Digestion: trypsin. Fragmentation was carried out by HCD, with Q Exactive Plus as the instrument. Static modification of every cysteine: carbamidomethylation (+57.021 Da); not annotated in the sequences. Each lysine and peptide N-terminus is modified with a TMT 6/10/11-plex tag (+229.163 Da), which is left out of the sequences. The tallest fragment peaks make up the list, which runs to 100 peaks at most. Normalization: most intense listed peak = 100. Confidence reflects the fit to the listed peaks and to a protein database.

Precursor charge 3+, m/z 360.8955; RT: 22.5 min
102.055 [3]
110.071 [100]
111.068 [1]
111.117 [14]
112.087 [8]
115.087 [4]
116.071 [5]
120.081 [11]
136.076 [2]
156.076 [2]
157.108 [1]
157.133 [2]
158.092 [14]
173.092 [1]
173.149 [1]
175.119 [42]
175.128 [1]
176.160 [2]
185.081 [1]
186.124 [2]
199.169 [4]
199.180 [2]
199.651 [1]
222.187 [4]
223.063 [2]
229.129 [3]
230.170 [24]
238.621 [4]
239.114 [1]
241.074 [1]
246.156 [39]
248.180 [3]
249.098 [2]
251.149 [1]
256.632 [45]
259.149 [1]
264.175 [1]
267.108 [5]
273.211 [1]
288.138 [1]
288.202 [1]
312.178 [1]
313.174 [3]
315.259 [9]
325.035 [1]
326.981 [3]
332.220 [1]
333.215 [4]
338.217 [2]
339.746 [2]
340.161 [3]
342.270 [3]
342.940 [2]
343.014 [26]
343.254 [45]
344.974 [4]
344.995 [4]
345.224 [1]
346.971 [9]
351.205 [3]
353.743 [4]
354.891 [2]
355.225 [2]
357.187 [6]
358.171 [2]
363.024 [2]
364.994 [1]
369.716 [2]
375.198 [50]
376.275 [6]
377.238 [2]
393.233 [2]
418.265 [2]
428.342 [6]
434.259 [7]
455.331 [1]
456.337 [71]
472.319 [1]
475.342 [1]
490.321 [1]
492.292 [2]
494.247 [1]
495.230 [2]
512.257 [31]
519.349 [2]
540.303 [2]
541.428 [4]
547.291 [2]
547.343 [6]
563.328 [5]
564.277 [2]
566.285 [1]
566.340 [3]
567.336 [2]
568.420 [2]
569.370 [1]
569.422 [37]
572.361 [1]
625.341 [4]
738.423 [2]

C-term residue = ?
Arginine (R).

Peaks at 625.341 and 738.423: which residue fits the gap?
For a gap of 113.082, the match is leucine or isoleucine (L/I), with residue mass 113.084.

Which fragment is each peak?
m/z 175.119: y(1) +R
m/z 246.156: y(2) +A
m/z 375.198: y(3) +E
m/z 512.257: y(4) +H
m/z 256.632: y(4)^2+
m/z 625.341: y(5) +L
m/z 313.174: y(5)^2+
m/z 738.423: y(6) +L
m/z 369.716: y(6)^2+
m/z 343.254: b(1) +I
m/z 456.337: b(2) +L
m/z 569.422: b(3) +L
m/z 353.743: b(4)^2+ +H
m/z 418.265: b(5)^2+ +E
m/z 157.108: y(1)-H2O
m/z 158.092: y(1)-NH3
m/z 229.129: y(2)-NH3
m/z 357.187: y(3)-H2O
m/z 358.171: y(3)-NH3
m/z 494.247: y(4)-H2O
m/z 495.230: y(4)-NH3
m/z 315.259: a(1)
m/z 428.342: a(2)
m/z 541.428: a(3)
m/z 354.891: precursor-H2O^3+
m/z 239.114: int. HE-CO
m/z 249.098: int. HE-H2O
m/z 251.149: int. LH
m/z 267.108: int. HE
m/z 102.055: immonium E
m/z 110.071: immonium H
m/z 112.087: immonium R-NH3
m/z 230.170: cleaved tag
m/z 355.225: precursor-H2O^3+ iso1

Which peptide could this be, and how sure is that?
ILLHEAR 99%